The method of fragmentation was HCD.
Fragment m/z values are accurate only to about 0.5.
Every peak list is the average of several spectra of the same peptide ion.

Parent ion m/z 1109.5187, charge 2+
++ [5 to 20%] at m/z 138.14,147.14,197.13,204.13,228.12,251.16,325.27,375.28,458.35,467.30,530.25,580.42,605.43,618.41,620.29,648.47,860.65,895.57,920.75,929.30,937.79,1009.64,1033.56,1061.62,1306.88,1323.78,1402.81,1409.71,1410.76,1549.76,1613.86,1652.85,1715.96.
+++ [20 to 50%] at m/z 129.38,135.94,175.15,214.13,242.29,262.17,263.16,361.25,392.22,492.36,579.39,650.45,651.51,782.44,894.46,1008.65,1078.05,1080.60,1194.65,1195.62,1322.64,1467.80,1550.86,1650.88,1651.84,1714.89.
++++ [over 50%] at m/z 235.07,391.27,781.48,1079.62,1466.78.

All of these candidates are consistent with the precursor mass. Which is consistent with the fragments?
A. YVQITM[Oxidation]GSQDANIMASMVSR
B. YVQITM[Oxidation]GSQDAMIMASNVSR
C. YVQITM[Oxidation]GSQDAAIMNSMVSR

(A)

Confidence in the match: 0.99
Assigned peaks: 391.27 b3; 1079.62 y10; 1466.78 y14; 781.48 y7; 650.45 y6; 1194.65 y11; 1467.80 y14 iso1; 1008.65 y9; 579.39 y5; 1080.60 y10 iso1; 1322.64 y12; 263.16 b2; 894.46 y8; 782.44 y7 iso1; 262.17 y2; 492.36 y4; 1195.62 y11 iso1; 651.51 y6 iso1; 1714.89 y16; 1550.86 b14-H2O; 361.25 y3; 175.15 y1; 392.22 b3 iso1; 1061.62 y10-H2O; 1409.71 y13; 1715.96 y16 iso1; 895.57 y8 iso1; 580.42 y5 iso1; 1009.64 y9 iso1; 1323.78 y12 iso1; 1410.76 y13 iso1; 1613.86 y15; 605.43 b5